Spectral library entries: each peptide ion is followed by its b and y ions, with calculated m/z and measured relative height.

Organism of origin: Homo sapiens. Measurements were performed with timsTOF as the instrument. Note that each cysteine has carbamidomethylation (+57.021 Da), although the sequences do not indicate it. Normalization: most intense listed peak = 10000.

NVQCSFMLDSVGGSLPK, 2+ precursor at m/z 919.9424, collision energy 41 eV
	244.166/8643 <y2>
	342.177/3591 <b3>
	558.325/10000 <y6>
	589.240/6992 <b5>
	657.393/4465 <y7>
	744.425/7671 <y8>
	859.452/7573 <y9>
	972.536/7476 <y10>
	1337.677/3591 <y13>
	1497.708/4077 <y14>

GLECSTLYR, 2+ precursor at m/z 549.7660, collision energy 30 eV
	300.155/1631 <b3>
	338.182/1305 <y2>
	451.266/4492 <y3>
	460.186/2355 <b4>
	547.218/3188 <b5>
	552.314/6992 <y4>
	639.346/10000 <y5>
	761.350/2935 <b7>
	799.377/9492 <y6>
	928.419/2174 <y7>
	1041.503/1522 <y8>

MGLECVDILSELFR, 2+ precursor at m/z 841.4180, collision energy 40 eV
	302.153/6528 <b3>
	322.187/5762 <y2>
	431.196/8540 <b4>
	435.271/3333 <y3>
	564.314/8125 <y4>
	591.227/6528 <b5>
	651.346/5210 <y5>
	690.295/2291 <b6>
	764.430/7085 <y6>
	805.322/5693 <b7>
	877.514/5278 <y7>
	918.406/3818 <b8>
	992.541/4443 <y8>
	1031.490/4097 <b9>
	1091.609/4932 <y9>
	1251.640/10000 <y10>
	1380.683/2568 <y11>
	1493.767/2084 <y12>

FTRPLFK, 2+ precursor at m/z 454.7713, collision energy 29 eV
	294.181/1002 <y2>
	405.224/4214 <b3>
	407.265/430 <y3>
	502.277/1736 <b4>
	504.318/1365 <y4>
	615.361/10000 <b5>
	660.419/1276 <y5>
	761.467/5859 <y6>
	762.430/4763 <b6>

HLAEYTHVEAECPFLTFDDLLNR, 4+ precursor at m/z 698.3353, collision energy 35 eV
	251.150/997 <b2>
	289.162/627 <y2>
	322.187/791 <b3>
	402.246/1255 <y3>
	426.704/938 <b7^2+>
	446.730/645 <y7^2+>
	451.230/241 <b4>
	476.238/1952 <b8^2+>
	497.254/1797 <y8^2+>
	515.330/2252 <y4>
	540.759/627 <b9^2+>
	576.278/2830 <b10^2+>
	614.293/722 <b5>
	630.357/1444 <y5>
	640.799/10000 <b11^2+>
	675.856/688 <y11^2+>
	715.341/352 <b6>
	720.814/5049 <b12^2+>
	745.384/4109 <y6>
	769.341/1187 <b13^2+>
	842.875/894 <b14^2+>
	852.400/722 <b7>
	892.452/2365 <y7>
	920.433/774 <y15^2+>
	951.468/928 <b8>
	993.500/4146 <y8>
	1080.511/550 <b9>
	1106.584/456 <y9>
	1151.548/671 <b10>
	1195.044/1161 <b20^2+>
	1253.652/482 <y10>
	1280.591/559 <b11>
	1440.621/387 <b12>